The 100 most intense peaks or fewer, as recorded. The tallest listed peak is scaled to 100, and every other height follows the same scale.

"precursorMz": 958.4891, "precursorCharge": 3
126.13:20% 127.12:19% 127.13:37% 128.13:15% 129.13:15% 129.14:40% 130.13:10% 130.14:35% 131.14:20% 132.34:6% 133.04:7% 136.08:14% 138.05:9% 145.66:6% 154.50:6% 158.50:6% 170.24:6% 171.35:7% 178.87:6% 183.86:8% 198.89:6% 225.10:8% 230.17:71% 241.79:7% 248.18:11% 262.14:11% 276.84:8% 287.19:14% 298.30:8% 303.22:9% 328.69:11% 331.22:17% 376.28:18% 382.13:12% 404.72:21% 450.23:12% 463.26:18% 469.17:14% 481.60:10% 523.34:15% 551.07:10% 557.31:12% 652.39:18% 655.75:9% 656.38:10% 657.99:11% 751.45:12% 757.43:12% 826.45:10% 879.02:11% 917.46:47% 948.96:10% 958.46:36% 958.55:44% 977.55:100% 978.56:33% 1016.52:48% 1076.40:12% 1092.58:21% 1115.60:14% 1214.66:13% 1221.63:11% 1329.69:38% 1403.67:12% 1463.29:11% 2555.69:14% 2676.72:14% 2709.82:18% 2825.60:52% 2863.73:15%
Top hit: (+229.16)-TPEVTC(+57.02)VVVDVSHEDPEVQ(+0.98)FK(+229.16)
ID confidence: 99%
Formula: C121[13C]8H203N27[15N]2O42S | Calculated mass: 2872.4570 Da | Cleavages seen: 16 of 20 | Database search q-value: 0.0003 | Protein: Immunoglobulin heavy constant gamma 3 (IGHG3, P01860) | Species: Homo sapiens | Stretches of unproven order: P2-E3, V11-H13, P16-E17
Fragment matches: {"126.13": "tag reporter", "127.12": "tag reporter", "127.13": "tag reporter", "128.13": "tag reporter", "129.13": "tag reporter", "129.14": "tag reporter", "130.13": "tag reporter", "130.14": "tag reporter", "131.14": "tag reporter", "133.04": "C(cam) immonium", "225.10": "int(SH)", "230.17": "whole tag", "303.22": "a1", "331.22": "b1", "376.28": "y1", "382.13": "int(HED)", "469.17": "int(SHED)", "523.34": "y2", "557.31": "b3", "652.39": "y3", "656.38": "b4", "751.45": "y4", "757.43": "b5", "917.46": "b6", "948.96": "b15^2", "977.55": "y6", "978.56": "y6+i", "1016.52": "b7", "1092.58": "y7", "1115.60": "b8", "1214.66": "b9", "1221.63": "y8", "1329.69": "b10"}

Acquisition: Sample species: Homo sapiens. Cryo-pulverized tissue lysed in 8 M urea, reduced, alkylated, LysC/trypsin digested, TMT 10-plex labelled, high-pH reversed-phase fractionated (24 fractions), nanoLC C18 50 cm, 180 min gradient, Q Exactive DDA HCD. Sample conditions: material: lung tissue; clinical group: never-smoker lung adenocarcinoma without EGFR or ALK alteration; extract: tryptic peptides, high-pH reversed-phase fraction, global proteome; fraction: 12. The digest was prepared with trypsin. Spectra from Q Exactive, fragmentation method HCD.